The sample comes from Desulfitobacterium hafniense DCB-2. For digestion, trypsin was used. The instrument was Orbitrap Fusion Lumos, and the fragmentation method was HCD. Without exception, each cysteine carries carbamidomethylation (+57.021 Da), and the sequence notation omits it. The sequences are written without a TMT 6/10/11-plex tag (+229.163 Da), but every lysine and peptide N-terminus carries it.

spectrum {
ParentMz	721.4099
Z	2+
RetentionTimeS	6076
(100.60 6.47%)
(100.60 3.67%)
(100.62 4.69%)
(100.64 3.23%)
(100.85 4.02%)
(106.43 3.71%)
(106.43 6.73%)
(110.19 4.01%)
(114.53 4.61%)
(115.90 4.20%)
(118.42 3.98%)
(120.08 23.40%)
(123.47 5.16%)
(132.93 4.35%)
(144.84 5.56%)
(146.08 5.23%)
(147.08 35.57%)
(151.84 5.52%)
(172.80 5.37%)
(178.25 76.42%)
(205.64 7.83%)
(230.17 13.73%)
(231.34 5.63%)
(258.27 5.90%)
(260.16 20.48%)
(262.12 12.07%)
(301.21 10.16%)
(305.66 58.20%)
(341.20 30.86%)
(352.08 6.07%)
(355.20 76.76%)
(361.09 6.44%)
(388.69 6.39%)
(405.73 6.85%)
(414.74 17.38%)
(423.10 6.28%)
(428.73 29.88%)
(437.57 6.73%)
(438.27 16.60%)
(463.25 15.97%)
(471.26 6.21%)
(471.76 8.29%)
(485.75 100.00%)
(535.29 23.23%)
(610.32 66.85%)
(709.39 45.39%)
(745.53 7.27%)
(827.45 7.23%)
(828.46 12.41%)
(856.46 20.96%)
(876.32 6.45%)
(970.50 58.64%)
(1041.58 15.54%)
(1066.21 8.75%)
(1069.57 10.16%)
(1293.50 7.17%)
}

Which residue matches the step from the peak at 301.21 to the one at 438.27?
Spacing 137.06 -> histidine (H), residue mass 137.06.

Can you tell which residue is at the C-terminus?
Glutamine [Q].

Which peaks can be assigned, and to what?
imm. F (120.08), y1 (147.08), intact tag (230.17), y2 (260.16), internal FN (262.12), b1 (301.21), b5²⁺ (355.20), b6²⁺ (428.73), b2 (438.27), b7²⁺ (485.75), b8²⁺ (535.29), b4 (610.32), b5 (709.39), a6 (828.46), b6 (856.46), b7 (970.50), a8 (1041.58), b8 (1069.57)

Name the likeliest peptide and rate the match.
1. AHGDVFNVLLQ, probability 99%

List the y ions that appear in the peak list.
y1 and y2.

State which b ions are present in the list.
b1, b2, b4, b5, b6, b7 and b8.